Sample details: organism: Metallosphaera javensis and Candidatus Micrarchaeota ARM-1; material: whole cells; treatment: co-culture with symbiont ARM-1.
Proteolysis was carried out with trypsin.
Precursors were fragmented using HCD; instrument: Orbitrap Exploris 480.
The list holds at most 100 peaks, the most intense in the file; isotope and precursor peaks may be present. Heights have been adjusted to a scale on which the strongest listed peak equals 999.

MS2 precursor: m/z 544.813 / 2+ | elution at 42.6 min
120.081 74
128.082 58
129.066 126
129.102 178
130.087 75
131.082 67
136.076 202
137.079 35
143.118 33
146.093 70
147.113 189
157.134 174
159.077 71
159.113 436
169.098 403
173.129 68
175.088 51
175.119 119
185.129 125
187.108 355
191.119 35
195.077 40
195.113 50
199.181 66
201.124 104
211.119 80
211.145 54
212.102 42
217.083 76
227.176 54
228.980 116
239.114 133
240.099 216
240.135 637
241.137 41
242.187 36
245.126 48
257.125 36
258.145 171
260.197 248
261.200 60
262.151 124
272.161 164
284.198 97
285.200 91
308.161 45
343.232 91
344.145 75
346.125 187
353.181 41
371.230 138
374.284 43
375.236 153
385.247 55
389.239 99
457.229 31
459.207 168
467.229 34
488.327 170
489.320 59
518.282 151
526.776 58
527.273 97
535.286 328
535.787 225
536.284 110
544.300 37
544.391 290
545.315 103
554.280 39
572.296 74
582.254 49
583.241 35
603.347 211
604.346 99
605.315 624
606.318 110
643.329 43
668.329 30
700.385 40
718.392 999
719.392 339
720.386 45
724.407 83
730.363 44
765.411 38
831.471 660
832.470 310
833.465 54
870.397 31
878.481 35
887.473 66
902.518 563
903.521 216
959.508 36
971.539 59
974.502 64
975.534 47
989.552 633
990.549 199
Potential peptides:
1) VSALLSEELK (confidence 0.99)
Mods: none
Molecular formula: C48H85N11O17
Monoisotopic mass: 1087.6125 Da
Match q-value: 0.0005
Fragment ions: 129.102 -> y1-H2O, 130.087 -> y1-NH3, 131.082 -> internal SA-CO, 147.113 -> y1, 157.134 -> internal AL-CO, 159.077 -> internal SA, 159.113 -> a2, 169.098 -> b2-H2O, 173.129 -> internal LS-CO, 185.129 -> internal AL, 187.108 -> b2, 199.181 -> internal LL-CO, 201.124 -> internal LS, 217.083 -> internal SE, 227.176 -> internal LL, 240.135 -> b3-H2O, 241.137 -> b3-H2O 13C, 242.187 -> y2-H2O, 258.145 -> b3, 260.197 -> y2, 261.200 -> y2 13C, 272.161 -> internal SAL, 343.232 -> a4, 346.125 -> internal SEE, 371.230 -> b4, 385.247 -> internal SALL, 389.239 -> y3, 459.207 -> internal LSEE, 518.282 -> y4, 605.315 -> y5, 606.318 -> y5 13C, 700.385 -> b7, 718.392 -> y6, 719.392 -> y6 13C, 902.518 -> y8, 903.521 -> y8 13C, 971.539 -> y9-H2O, 989.552 -> y9, 990.549 -> y9 13C